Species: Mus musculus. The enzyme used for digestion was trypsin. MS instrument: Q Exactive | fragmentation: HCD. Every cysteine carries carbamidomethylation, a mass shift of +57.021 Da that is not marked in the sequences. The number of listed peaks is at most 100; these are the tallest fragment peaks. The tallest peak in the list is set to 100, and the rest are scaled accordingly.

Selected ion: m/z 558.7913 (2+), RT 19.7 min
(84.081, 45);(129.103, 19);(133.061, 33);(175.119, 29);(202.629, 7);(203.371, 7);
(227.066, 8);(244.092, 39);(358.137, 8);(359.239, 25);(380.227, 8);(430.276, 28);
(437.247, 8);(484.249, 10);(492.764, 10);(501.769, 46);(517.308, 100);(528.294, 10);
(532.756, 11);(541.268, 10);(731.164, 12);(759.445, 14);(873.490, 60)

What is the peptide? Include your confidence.
DQNK(gg)SAALR
Assignment confidence: 99%

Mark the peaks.
517.308 → y5
873.490 → y7
244.092 → b2
175.119 → y1
430.276 → y4
359.239 → y3
759.445 → y6
492.764 → y8-NH3 2+
437.247 → y7 2+
227.066 → b2-NH3
380.227 → y6 2+
358.137 → b3

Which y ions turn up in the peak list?
y1, y3, y4, y5, y6 and y7.

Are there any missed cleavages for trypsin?
It has none.

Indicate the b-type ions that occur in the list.
b2 and b3.